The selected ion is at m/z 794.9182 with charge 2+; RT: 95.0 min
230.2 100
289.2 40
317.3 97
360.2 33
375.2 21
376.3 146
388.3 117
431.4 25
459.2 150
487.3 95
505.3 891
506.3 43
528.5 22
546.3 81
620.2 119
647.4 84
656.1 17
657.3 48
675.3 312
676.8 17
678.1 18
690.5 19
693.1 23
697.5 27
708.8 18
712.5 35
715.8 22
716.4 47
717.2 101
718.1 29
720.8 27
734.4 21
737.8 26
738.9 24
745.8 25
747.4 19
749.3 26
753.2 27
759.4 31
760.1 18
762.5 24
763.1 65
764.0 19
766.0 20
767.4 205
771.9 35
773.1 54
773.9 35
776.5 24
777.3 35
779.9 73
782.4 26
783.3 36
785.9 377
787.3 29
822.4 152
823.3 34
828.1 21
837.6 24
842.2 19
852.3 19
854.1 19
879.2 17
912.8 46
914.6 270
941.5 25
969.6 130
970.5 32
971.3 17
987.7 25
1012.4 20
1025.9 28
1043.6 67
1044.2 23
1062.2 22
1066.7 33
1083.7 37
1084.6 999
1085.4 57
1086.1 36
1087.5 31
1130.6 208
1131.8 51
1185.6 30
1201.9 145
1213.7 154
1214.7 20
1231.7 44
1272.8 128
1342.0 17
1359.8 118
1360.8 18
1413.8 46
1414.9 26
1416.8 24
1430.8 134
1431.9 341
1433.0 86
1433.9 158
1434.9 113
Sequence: [TMT6plex]-SAASEFFDEK[TMT6plex]
Probability: 0.99
Modified residues: a TMT 6/10/11-plex tag on the N-terminus and a TMT 6/10/11-plex tag on K10
Chemical formula: C66[13C]8H111N13[15N]2O23
Bond coverage: 9 of 9
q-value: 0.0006
Species: Paratrimastix pyriformis
Termini: one end was not made by the enzyme
Order taken from the database: none
Marked peaks:
289.2: a1
317.3: b1
360.2: a2
376.3: y1
388.3: b2
431.4: a3
459.2: b3
487.3: y2-H2O
505.3: y2
506.3: y2+i
528.5: b4-H2O
546.3: b4
647.4: a5
675.3: b5
767.4: y4
785.9: p-H2O^2
822.4: b6
823.3: b6+i
914.6: y5
941.5: a7
969.6: b7
970.5: b7+i
1043.6: y6
1066.7: b8-H2O
1084.6: b8
1130.6: y7
1131.8: y7+i
1185.6: a9
1213.7: b9
1214.7: b9+i
1272.8: y9

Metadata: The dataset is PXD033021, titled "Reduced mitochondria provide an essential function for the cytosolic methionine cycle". Sample: Paratrimastix pyriformis. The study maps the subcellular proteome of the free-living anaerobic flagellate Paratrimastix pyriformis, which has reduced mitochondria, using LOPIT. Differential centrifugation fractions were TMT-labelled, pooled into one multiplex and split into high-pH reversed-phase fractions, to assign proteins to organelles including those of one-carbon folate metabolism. Sample details: material: cells; tmt channels: differential centrifugation subcellular fractions (LOPIT). Digestion protease: trypsin. Setup: Orbitrap Fusion, CID. MS2 resolution: low (0.5 m/z tolerance).